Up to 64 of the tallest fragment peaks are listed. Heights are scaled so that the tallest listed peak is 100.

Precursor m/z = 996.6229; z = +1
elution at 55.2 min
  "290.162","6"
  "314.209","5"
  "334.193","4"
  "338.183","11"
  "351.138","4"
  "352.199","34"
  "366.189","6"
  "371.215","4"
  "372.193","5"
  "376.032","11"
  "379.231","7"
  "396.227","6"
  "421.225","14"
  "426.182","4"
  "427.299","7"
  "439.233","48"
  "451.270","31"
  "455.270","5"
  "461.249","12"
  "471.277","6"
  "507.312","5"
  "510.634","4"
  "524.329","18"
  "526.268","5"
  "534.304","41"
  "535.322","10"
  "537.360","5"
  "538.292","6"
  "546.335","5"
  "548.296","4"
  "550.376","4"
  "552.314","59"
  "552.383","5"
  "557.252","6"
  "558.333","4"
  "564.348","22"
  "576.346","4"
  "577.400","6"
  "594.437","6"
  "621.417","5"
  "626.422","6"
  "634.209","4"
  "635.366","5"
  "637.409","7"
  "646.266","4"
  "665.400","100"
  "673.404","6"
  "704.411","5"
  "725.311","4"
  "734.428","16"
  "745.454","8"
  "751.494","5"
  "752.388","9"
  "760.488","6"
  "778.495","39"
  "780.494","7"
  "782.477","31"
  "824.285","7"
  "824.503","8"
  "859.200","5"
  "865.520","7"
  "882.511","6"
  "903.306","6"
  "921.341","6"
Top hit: TLHSIIISL [99%]
Chemical formula: C46H81N11O13
Calculated monoisotopic mass: 995.6015 Da
Precursor mass error: +14.1 ppm
Bond coverage: 7 of 8
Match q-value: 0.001
Observed mass: 995.616 Da
Residues whose order the peaks leave open: T1-L2
Peak annotations: 314.209: y3-H2O, 338.183: internal LHS, 352.199: b3, 421.225: b4-H2O, 427.299: y4-H2O, 439.233: b4, 451.270: internal LHSI, 524.329: a5, 534.304: b5-H2O, 552.314: b5, 637.409: a6, 665.400: b6, 760.488: b7-H2O, 778.495: b7, 782.477: y7, 865.520: b8

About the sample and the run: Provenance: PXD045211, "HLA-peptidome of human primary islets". The sample was taken from Homo sapiens. The sample: material: pancreatic islets; clinical group: non-diabetic donor; treatment: none (untreated); extract: HLA class I-bound peptides (W6/32 immunoprecipitation). Digestion protocol: none (no protease). Data acquired on timsTOF SCP.